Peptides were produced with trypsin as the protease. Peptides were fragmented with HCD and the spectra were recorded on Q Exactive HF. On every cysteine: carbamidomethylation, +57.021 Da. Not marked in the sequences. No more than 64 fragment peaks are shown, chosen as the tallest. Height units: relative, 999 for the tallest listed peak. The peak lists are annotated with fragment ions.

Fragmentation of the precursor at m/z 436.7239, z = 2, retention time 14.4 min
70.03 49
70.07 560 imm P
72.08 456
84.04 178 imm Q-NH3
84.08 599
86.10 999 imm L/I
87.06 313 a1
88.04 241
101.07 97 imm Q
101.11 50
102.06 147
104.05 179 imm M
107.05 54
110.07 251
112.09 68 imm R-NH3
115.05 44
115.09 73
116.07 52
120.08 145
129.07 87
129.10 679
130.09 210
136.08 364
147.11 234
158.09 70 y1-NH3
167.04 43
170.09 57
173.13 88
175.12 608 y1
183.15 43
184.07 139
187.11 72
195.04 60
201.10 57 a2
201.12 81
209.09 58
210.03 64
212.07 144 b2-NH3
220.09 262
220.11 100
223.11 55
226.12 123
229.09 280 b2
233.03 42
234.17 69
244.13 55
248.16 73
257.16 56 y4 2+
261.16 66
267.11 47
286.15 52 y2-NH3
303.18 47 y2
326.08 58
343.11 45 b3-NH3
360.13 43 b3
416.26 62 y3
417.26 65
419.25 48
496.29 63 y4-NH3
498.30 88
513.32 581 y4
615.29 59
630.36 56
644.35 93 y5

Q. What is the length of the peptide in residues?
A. Residues: 7.

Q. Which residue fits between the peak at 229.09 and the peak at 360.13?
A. Here the gap is 131.04, a match for methionine (M) with its residue mass of 131.04.

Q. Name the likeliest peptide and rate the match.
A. {"NNMPLQR": "98%"}

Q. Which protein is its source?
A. Rhoptry-associated leucine zipper-like protein 1 (PF3D7_0722200, Q8IBN1), residues 33 to 39.